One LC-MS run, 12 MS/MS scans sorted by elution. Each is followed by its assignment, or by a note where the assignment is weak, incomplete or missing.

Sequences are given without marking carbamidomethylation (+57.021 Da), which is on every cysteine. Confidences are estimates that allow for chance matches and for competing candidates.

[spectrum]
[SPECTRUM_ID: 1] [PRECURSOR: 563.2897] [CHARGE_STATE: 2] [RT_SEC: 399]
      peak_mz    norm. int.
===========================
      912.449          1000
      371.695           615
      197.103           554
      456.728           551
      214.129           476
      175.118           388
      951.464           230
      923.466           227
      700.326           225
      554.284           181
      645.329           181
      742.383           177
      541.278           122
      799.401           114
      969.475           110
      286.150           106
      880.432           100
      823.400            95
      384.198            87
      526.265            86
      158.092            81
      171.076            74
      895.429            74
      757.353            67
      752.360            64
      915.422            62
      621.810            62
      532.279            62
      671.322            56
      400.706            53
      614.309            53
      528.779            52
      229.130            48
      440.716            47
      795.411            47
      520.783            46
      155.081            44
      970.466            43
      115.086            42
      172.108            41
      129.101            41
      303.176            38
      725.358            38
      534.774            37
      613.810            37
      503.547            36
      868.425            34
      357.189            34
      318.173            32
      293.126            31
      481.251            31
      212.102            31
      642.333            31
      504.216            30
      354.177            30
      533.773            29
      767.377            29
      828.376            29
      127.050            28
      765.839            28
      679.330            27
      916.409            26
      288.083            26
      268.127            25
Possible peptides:
1) GRP(+15.99)GPP(+15.99)GTAGAR, probability 75%
Peak identities: [(912.45, "y10"), (371.70, "y8(2+)"), (197.10, "b2-NH3"), (456.73, "y10(2+)"), (214.13, "b2"), (175.12, "y1"), (951.46, "b11"), (923.47, "a11"), (554.28, "p-H2O(2+)"), (645.33, "y7"), (742.38, "y8"), (799.40, "y9"), (286.15, "y3-NH3"), (880.43, "b10"), (823.40, "b9"), (384.20, "b4"), (526.27, "y11-NH3(2+)"), (158.09, "y1-NH3"), (171.08, "int. P(+15.99)G"), (895.43, "y10-NH3"), (752.36, "b8"), (532.28, "y6"), (229.13, "y2-NH3"), (440.72, "b10(2+)"), (795.41, "a9"), (155.08, "int. GP"), (303.18, "y3"), (725.36, "y8-NH3"), (534.77, "y11(2+)"), (357.19, "y4-NH3"), (481.25, "b5"), (268.13, "int. P(+15.99)GP")]

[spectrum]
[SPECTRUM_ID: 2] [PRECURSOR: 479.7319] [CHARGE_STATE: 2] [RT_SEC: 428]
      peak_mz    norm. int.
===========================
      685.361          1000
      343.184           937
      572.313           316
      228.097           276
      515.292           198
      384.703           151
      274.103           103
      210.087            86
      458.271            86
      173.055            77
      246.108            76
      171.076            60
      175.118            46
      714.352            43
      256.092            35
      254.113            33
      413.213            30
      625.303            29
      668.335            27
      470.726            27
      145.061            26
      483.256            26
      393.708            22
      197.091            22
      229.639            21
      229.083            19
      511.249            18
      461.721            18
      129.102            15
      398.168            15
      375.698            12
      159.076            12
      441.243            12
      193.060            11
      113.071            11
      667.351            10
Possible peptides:
1) DGTP(+15.99)GGP(+15.99)GIR, probability 75%
Peak identities: [(685.36, "y7"), (343.18, "y7(2+)"), (572.31, "y6"), (228.10, "int. P(+15.99)GG"), (515.29, "y5"), (384.70, "y8-H2O(2+)"), (274.10, "b3"), (458.27, "y4"), (173.06, "b2"), (246.11, "a3"), (171.08, "int. P(+15.99)G"), (175.12, "y1"), (256.09, "b3-H2O"), (413.21, "y9-H2O(2+)"), (668.34, "y7-NH3"), (470.73, "p-H2O(2+)"), (145.06, "a2"), (393.71, "y8(2+)"), (511.25, "int. P(+15.99)GGP(+15.99)GI"), (398.17, "int. P(+15.99)GGP(+15.99)G"), (159.08, "int. GT"), (441.24, "y4-NH3")]

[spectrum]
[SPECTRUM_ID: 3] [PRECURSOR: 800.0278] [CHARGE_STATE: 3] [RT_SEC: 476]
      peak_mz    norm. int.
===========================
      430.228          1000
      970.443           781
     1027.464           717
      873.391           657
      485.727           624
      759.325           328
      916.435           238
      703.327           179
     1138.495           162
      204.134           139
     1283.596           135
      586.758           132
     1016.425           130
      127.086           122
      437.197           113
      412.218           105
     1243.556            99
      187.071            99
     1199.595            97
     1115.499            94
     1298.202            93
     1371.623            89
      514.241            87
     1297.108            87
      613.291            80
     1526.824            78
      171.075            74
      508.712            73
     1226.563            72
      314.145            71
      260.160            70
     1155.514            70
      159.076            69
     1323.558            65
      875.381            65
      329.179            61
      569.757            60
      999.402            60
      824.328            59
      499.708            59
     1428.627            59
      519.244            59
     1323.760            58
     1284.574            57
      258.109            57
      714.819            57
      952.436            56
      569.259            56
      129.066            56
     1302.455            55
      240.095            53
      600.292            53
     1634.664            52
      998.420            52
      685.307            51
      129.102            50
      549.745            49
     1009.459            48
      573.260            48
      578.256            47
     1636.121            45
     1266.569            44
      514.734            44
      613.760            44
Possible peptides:
1) GESGNKGEP(+15.99)GSVGAQGPP(+15.99)GPSGEEGK, probability 70%
Peak identities: [(970.44, "y10"), (1027.46, "y11"), (873.39, "y9"), (485.73, "y10(2+)"), (759.33, "b8"), (703.33, "y7"), (1138.50, "y12-NH3"), (204.13, "y2"), (1283.60, "y14"), (586.76, "b13(2+)"), (1016.43, "b11"), (437.20, "y9(2+)"), (1243.56, "b14"), (187.07, "b2"), (1115.50, "b12"), (1371.62, "b15"), (514.24, "y11(2+)"), (171.08, "int. P(+15.99)G"), (508.71, "b11(2+)"), (1226.56, "y13"), (314.15, "int. GAQG"), (1155.51, "y12"), (159.08, "a2"), (569.76, "y12-NH3(2+)"), (999.40, "b11-NH3"), (499.71, "b11-H2O(2+)"), (1428.63, "b16"), (519.24, "y5"), (258.11, "int. P(+15.99)GS"), (714.82, "b16(2+)"), (952.44, "y10-H2O"), (569.26, "y12-H2O(2+)"), (129.07, "int. GA"), (240.10, "int. P(+15.99)GS-H2O"), (998.42, "b11-H2O"), (685.31, "y7-H2O"), (129.10, "y1-H2O"), (549.75, "b12-NH3(2+)"), (1009.46, "y11-H2O"), (573.26, "b6"), (578.26, "y12(2+)"), (1266.57, "y14-NH3"), (613.76, "b14-NH3(2+)")]

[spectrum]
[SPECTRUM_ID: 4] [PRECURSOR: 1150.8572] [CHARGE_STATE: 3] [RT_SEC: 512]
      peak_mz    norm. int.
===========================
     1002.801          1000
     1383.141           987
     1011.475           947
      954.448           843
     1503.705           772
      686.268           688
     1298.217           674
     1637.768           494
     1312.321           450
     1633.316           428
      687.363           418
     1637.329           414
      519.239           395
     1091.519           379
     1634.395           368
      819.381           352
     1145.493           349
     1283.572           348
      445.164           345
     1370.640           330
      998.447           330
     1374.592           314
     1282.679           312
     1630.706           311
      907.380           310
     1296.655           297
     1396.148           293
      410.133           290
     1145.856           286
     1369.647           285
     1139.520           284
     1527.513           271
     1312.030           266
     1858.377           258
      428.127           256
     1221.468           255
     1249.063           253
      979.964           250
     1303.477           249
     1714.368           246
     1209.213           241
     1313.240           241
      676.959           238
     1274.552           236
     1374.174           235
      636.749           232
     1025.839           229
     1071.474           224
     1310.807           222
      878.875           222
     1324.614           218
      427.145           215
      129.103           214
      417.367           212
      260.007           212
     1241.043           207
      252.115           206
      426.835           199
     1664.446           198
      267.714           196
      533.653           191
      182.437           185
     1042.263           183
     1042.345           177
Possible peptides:
1) GNSGEP(+15.99)GAP(+15.99)GNKGDTGAKGEP(+15.99)GATGVQGPP(+15.99)GPAGEEGK, probability 35%
Peak identities: [(1383.14, "y30(2+)"), (1011.48, "y11"), (954.45, "y10"), (1503.71, "y33(2+)"), (686.27, "b8"), (1637.77, "y18"), (519.24, "y5"), (819.38, "y18(2+)"), (445.16, "b5"), (907.38, "b20(2+)"), (1139.52, "y12"), (1249.06, "b28(2+)"), (129.10, "y1-H2O")]

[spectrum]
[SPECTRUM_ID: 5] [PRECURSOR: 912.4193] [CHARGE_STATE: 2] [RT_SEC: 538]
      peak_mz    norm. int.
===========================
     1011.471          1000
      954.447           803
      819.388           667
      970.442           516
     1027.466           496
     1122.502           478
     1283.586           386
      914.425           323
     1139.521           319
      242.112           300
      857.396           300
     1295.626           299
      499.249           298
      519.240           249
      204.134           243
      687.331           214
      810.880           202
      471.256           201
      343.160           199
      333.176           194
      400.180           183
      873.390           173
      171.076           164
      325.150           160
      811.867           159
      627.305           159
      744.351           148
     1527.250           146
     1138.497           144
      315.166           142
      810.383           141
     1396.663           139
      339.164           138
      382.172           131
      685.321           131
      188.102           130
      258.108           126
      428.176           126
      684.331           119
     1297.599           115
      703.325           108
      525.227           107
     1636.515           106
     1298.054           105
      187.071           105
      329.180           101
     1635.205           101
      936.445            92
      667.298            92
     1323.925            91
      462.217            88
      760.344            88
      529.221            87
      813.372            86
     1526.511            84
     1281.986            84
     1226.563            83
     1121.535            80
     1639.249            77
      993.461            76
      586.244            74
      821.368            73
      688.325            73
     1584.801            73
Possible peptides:
1) GEP(+15.99)GATGVQGPP(+15.99)GPAGEEGK, probability 75%
Peak identities: [(1011.47, "y11"), (954.45, "y10"), (819.39, "y18(2+)"), (1122.50, "y12-NH3"), (1139.52, "y12"), (242.11, "int. P(+15.99)GA"), (857.40, "y9"), (1295.63, "y14"), (499.25, "int. P(+15.99)GATGV"), (519.24, "y5"), (204.13, "y2"), (687.33, "y7"), (810.88, "y18-NH3(2+)"), (343.16, "int. P(+15.99)GAT"), (333.18, "y3"), (400.18, "a5"), (171.08, "int. P(+15.99)G"), (325.15, "int. GPP(+15.99)G"), (744.35, "y8"), (315.17, "y3-H2O"), (810.38, "y18-H2O(2+)"), (1396.66, "y15"), (339.16, "int. P(+15.99)GPA"), (685.32, "b8"), (258.11, "int. AGE"), (428.18, "b5"), (525.23, "int. P(+15.99)GPAGE"), (187.07, "b2"), (329.18, "int. ATGV"), (936.45, "y10-H2O"), (667.30, "b8-H2O"), (462.22, "y4"), (529.22, "b6"), (813.37, "b9"), (993.46, "y11-H2O"), (586.24, "b7")]

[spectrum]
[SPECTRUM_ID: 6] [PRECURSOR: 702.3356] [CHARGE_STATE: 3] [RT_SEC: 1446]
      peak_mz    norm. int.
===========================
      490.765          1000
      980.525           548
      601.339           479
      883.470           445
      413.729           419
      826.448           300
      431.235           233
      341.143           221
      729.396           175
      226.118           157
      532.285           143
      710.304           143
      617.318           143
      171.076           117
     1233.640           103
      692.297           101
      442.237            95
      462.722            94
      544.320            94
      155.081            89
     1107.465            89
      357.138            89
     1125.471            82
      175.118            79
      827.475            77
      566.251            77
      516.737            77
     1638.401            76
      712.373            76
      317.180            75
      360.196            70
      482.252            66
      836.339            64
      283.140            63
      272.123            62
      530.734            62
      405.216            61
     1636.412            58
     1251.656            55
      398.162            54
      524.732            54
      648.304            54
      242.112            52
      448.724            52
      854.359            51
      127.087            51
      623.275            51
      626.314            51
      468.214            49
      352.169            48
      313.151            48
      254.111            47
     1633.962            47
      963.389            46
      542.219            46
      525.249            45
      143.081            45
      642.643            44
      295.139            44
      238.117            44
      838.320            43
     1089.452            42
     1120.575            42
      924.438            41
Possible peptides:
1) GSPGADGPAGSP(+15.99)GTPGPQGIAGQR, probability 75%
Peak identities: [(490.77, "y10(2+)"), (980.53, "y10"), (601.34, "y6"), (883.47, "y9"), (413.73, "y8(2+)"), (826.45, "y8"), (431.24, "y4"), (341.14, "int. PGAD"), (729.40, "y7"), (226.12, "int. PQ"), (532.29, "y11-H2O(2+)"), (710.30, "b9"), (617.32, "y13-H2O(2+)"), (171.08, "int. P(+15.99)G"), (1233.64, "y13-H2O"), (692.30, "b9-H2O"), (442.24, "y9(2+)"), (544.32, "y5"), (155.08, "int. PG"), (1107.47, "b14-H2O"), (1125.47, "b14"), (175.12, "y1"), (712.37, "y7-NH3"), (360.20, "y3"), (482.25, "y10-NH3(2+)"), (836.34, "b11-H2O"), (283.14, "int. GPQ"), (272.12, "int. P(+15.99)GT"), (405.22, "y8-NH3(2+)"), (1251.66, "y13"), (398.16, "int. PGADG"), (242.11, "b3"), (854.36, "b11"), (127.09, "int. PG-CO"), (626.31, "y13(2+)"), (313.15, "int. SPGA"), (254.11, "int. P(+15.99)GT-H2O"), (542.22, "b7"), (143.08, "int. P(+15.99)G-CO"), (1120.58, "y12-H2O")]

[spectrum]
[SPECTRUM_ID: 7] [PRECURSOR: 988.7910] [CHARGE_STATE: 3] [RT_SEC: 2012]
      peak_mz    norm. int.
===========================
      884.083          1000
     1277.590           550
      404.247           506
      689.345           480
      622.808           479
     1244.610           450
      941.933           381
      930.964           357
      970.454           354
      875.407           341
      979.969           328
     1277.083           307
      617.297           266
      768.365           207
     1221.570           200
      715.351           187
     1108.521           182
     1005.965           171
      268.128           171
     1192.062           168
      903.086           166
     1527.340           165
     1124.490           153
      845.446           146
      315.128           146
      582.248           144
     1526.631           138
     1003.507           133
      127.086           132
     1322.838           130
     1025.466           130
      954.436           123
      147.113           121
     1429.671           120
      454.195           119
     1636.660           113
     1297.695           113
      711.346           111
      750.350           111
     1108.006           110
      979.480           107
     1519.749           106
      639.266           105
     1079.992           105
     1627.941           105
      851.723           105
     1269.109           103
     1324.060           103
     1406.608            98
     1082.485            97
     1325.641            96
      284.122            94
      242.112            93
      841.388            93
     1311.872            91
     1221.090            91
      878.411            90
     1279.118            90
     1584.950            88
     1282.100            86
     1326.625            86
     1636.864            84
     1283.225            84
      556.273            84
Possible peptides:
1) GEAGPP(+15.99)GPAGFAGPP(+15.99)GADGQP(+15.99)GAKGEP(+15.99)GDTGVK, probability 35%
Peak identities: [(1277.59, "y28(2+) M+1"), (404.25, "y4"), (689.35, "y7"), (622.81, "y13(2+)"), (1244.61, "y13"), (941.93, "y20(2+)"), (970.45, "y21(2+)"), (875.41, "y9"), (1277.08, "y28(2+)"), (715.35, "y15(2+)"), (1005.97, "y22(2+)"), (268.13, "int. GPP(+15.99)"), (1192.06, "y26(2+)"), (903.09, "y30(3+)"), (315.13, "b4"), (582.25, "b7"), (1003.51, "y10"), (1025.47, "b12"), (954.44, "b11"), (147.11, "y1"), (1429.67, "y15"), (454.20, "int. PP(+15.99)GAD"), (750.35, "b9"), (1108.01, "y24(2+)"), (1082.49, "b13"), (1325.64, "y29(2+)"), (242.11, "int. QP(+15.99)"), (556.27, "int. P(+15.99)GAKGE")]

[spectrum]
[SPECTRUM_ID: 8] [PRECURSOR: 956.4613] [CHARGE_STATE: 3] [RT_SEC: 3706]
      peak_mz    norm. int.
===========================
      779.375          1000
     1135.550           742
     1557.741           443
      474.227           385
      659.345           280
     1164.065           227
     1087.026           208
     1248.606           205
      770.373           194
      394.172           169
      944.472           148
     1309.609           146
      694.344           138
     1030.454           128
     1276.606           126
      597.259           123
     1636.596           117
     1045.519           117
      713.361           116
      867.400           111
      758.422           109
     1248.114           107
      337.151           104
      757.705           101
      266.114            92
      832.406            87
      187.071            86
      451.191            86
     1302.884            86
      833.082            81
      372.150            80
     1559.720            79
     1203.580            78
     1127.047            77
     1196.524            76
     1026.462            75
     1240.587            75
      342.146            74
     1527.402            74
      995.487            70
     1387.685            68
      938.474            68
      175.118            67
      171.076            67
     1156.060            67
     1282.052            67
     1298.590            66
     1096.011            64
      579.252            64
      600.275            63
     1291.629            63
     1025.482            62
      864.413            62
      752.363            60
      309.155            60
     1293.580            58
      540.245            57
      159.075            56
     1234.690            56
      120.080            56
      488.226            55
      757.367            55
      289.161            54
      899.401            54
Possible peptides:
1) GPPGPMGPP(+15.99)GLAGPPGESGREGAPGAEGSPGR selected as M+1, probability 15%
2) GPPGPMGPPGLAGPPGESGREGAPGAEGSP(+15.99)GR selected as M+1, probability 10%
Peak identities for the leading candidate: [(1309.61, "b30-NH3(2+)"), (1045.52, "b12"), (1240.59, "y13"), (175.12, "y1"), (309.16, "b4"), (757.37, "y16(2+)")]

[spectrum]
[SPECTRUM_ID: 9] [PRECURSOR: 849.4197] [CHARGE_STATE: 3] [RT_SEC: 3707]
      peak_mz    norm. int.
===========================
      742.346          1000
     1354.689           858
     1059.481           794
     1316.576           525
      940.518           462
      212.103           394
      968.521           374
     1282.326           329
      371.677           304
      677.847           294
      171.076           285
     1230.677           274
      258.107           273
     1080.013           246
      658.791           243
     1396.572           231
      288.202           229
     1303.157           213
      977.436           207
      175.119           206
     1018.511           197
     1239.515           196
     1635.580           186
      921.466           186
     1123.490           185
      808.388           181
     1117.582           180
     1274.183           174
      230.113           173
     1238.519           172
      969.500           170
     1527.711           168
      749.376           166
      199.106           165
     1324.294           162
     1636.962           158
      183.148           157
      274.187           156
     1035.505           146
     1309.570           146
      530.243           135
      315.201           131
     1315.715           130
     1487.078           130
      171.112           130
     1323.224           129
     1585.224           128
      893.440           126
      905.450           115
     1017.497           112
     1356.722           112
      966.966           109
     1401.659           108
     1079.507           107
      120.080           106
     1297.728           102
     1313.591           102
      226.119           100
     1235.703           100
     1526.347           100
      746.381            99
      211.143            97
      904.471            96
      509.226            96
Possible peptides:
1) IVPLP(+15.99)GPP(+15.99)GAEGLP(+15.99)GSP(+15.99)GFP(+15.99)GPQGDR, probability 30%
Peak identities: [(742.35, "y7"), (1059.48, "y10"), (1316.58, "y13"), (371.68, "y7(2+)"), (1230.68, "b13"), (258.11, "int. GAE"), (658.79, "y13(2+)"), (977.44, "y20(2+)"), (175.12, "y1"), (1117.58, "b12"), (530.24, "y10(2+)"), (120.08, "Imm-F")]

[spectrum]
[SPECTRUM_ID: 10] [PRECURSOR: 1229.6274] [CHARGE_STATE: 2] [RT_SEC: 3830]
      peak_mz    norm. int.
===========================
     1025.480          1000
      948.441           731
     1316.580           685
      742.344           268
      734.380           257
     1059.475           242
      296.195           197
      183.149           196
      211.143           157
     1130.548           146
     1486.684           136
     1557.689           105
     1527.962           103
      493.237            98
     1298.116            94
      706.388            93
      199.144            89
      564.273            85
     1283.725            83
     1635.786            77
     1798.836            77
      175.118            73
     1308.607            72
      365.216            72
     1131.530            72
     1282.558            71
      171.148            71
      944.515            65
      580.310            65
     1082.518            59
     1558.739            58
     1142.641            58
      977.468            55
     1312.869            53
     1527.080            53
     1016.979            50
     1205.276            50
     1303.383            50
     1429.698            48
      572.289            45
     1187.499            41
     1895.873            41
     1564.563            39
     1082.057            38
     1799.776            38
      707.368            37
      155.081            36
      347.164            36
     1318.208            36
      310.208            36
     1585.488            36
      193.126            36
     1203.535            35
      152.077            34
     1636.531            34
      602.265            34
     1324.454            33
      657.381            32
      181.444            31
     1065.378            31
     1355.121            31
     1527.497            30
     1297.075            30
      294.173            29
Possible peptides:
1) VVPLPGPP(+15.99)GAAGLP(+15.99)GSP(+15.99)GFP(+15.99)GPQGDR, probability 35%
Peak identities: [(1025.48, "y22(2+)"), (948.44, "y20(2+)"), (1316.58, "y13"), (742.34, "y7"), (1059.48, "y10"), (296.20, "b3"), (183.15, "int. PL-CO"), (211.14, "int. PL"), (1130.55, "y24(2+)"), (1486.68, "y15"), (493.24, "int. PGPP(+15.99)GA"), (199.14, "b2"), (1798.84, "y19"), (175.12, "y1"), (365.22, "int. PLPG"), (171.15, "a2"), (1142.64, "b13"), (1016.98, "y22-NH3(2+)"), (1895.87, "y20"), (155.08, "int. PG"), (347.16, "y3"), (1203.54, "y12")]

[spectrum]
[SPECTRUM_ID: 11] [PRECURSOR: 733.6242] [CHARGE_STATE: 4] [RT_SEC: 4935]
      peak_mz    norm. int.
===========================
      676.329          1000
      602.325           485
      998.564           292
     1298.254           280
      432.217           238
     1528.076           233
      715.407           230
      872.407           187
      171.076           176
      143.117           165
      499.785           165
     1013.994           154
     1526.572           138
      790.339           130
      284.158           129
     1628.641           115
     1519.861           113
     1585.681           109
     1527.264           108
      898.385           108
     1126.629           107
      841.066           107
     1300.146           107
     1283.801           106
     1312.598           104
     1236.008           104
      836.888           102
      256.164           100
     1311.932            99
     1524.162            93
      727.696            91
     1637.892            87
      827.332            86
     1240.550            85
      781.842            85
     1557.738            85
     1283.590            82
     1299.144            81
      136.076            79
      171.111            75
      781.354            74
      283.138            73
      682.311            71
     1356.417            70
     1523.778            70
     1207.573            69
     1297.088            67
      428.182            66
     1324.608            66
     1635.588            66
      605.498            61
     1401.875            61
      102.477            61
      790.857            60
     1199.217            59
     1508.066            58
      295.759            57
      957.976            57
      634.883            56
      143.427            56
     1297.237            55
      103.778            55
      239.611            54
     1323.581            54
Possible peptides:
1) GPSGEP(+15.99)GTAGAP(+15.99)GTAGPQGLLGAP(+15.99)GILGLP(+15.99)GSR, probability 35%
Peak identities: [(602.33, "y6"), (998.56, "y10"), (432.22, "y4"), (715.41, "y7"), (499.79, "y10(2+)"), (284.16, "int. P(+15.99)GI"), (1519.86, "y16-H2O"), (898.39, "b11"), (1126.63, "y12"), (1240.55, "b15"), (283.14, "int. GPQ"), (428.18, "b5")]

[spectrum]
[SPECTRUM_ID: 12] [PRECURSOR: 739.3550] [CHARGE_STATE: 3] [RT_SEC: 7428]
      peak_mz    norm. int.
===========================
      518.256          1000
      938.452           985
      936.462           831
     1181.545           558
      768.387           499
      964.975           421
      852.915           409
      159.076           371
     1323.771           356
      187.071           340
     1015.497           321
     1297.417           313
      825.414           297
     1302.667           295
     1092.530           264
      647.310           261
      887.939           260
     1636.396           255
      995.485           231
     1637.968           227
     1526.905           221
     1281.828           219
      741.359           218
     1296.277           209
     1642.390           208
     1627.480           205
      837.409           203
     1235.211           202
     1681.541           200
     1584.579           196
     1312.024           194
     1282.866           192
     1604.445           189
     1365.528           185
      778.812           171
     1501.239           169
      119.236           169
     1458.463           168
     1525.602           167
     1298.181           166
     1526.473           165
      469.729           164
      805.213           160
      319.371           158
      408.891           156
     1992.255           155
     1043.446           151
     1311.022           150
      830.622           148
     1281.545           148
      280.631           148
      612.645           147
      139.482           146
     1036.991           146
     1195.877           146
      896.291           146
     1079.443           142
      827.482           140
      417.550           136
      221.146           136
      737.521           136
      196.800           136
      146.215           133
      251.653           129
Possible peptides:
1) GETGPAGRP(+15.99)GEVGPP(+15.99)GPP(+15.99)GPAGEK, probability 35%
Peak identities: [(518.26, "y11(2+)"), (938.45, "y10"), (936.46, "y20(2+)"), (1181.55, "b13"), (768.39, "y8"), (964.98, "y21(2+)"), (159.08, "a2"), (187.07, "b2"), (1015.50, "y22(2+)"), (825.41, "y9"), (1092.53, "y12"), (887.94, "y19(2+)"), (469.73, "y10(2+)")]

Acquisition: Cleaved with trypsin. Instrument = LTQ Orbitrap Velos.